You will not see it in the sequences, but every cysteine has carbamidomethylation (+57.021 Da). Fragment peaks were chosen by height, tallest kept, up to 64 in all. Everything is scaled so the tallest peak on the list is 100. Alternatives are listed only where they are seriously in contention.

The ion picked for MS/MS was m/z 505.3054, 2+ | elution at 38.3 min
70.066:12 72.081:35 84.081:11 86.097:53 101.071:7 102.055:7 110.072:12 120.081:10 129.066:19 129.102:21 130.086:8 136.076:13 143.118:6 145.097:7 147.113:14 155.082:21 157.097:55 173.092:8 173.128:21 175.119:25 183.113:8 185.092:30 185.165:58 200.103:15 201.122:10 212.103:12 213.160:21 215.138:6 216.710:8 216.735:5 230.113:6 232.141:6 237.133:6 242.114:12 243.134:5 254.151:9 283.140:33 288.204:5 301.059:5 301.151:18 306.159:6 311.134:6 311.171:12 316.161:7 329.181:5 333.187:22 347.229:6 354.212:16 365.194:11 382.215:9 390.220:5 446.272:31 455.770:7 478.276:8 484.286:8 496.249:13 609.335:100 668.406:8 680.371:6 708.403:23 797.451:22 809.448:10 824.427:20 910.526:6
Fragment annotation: immonium V = 72.08; immonium K-NH3 = 84.08; immonium L/I = 86.10; immonium E = 102.06; immonium H = 110.07; y1-H2O+ = 129.10; y1-NH3+ = 130.09; y1+ = 147.11; a2+ = 185.17; b2+ = 213.16; y3+ = 347.23; y7-H2O++ = 390.22; y8++ = 455.77; y4+ = 484.29; y6+ = 668.41; y7+ = 797.45; y8+ = 910.53
ID: VLEALHSIK
Confidence in the match: confident, 99%
Chemical formula: C46H80N12O13
Theoretical neutral mass: 1008.5968 Da
Matched intensity: 30%
Cleavages seen: 6 of 8
Source protein: Carbonic anhydrase 2 (Ca2, P00920)
Position in protein: 159-167
Organism: Mus musculus
Neutral mass: 1008.596 Da
Order not shown by the fragments: A4-L5, S7-I8

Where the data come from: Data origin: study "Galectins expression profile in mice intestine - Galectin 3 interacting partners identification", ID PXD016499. The material is from Mus musculus. The sample: strain: C57BL/6; material: jejunum enterocytes. The proteins had been digested by trypsin. Fragmented by HCD.